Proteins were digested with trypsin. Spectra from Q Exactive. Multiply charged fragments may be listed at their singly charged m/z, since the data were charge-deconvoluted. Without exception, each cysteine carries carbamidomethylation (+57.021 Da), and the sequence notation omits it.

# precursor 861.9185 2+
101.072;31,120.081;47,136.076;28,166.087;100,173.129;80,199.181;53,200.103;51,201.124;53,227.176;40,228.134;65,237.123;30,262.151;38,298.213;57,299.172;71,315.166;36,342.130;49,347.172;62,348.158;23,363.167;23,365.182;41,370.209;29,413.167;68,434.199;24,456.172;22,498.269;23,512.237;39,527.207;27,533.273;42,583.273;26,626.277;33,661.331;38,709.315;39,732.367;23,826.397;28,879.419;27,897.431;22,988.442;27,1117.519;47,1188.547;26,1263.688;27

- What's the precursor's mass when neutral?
  That works out to 1721.822 Da: (m/z − 1.00728) × 2.

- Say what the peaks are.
  101.072: Q immonium, 120.081: F immonium, 136.076: Y immonium, 166.087: y1, 173.129: a2, 200.103: internal-GAA, 201.124: b2, 237.123: y2, 299.172: internal-AVQ, 315.166: b3, 342.130: internal-PDE, 347.172: y3-H2O, 348.158: y3-NH3, 363.167: internal-AYGA, 365.182: y3, 370.209: internal-AAVQ, 413.167: internal-PDEA, 456.172: internal-NPDE, 512.237: internal-PDEAV, 583.273: internal-PDEAVA, 709.315: b7-H2O, 826.397: b8, 879.419: b9-H2O, 897.431: b9, 1117.519: b11, 1188.547: b12

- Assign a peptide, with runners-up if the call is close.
  SINPDEAVAYGAAVQAF [99%]

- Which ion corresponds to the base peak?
  The peak at m/z 166.087 comes from y1, that is, the last residue (F), charge 1+.

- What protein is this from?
  Heat shock protein 70 (Tb11.01.3110, Q383E5), residues 365 to 381.

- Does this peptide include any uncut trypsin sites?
  Count: 0.